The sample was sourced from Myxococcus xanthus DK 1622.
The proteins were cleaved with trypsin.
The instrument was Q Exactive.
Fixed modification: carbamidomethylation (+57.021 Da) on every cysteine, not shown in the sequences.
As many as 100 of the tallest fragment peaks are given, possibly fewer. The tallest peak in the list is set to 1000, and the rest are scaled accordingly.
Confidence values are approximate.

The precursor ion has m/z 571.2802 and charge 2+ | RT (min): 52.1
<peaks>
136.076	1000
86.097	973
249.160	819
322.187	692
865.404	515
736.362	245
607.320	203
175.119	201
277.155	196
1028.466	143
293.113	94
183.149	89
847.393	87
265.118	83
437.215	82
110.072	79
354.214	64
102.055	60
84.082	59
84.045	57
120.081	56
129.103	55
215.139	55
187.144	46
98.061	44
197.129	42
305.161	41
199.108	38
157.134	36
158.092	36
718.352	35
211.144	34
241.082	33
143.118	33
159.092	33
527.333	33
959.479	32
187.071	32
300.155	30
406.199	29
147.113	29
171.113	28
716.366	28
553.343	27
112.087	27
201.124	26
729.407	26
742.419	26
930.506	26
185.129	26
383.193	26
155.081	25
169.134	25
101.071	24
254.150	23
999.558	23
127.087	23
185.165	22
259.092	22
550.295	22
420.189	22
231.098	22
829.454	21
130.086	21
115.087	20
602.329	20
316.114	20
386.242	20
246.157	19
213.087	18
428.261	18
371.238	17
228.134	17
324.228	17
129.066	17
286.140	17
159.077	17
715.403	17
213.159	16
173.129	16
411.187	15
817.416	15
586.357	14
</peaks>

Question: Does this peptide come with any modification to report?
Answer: Nope.

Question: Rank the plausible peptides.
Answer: LYEEGLDFR
Posterior probability: 99%

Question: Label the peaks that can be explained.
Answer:
E-18 immonium: 84.045
L/I immonium: 86.097
E immonium: 102.055
R-17 immonium: 112.087
F immonium: 120.081
Y immonium: 136.076
int. GL-28: 143.118
y1-17: 158.092
int. EG-28: 159.077
int. GL: 171.113
y1: 175.119
int. EG: 187.071
int. EE-28: 231.098
int. EE-18: 241.082
a2: 249.160
int. EE: 259.092
int. YE-28: 265.118
b2: 277.155
int. GLD: 286.140
int. YE: 293.113
int. EGL: 300.155
y2-17: 305.161
int. EEG: 316.114
y2: 322.187
b3: 406.199
y3-17: 420.189
y3: 437.215
y4: 550.295
y5: 607.320
y6-18: 718.352
y6: 736.362
y7-18: 847.393
y7: 865.404
y8: 1028.466

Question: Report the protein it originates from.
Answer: Adenylosuccinate lyase (purB, Q1DAL5), residues 386 to 394.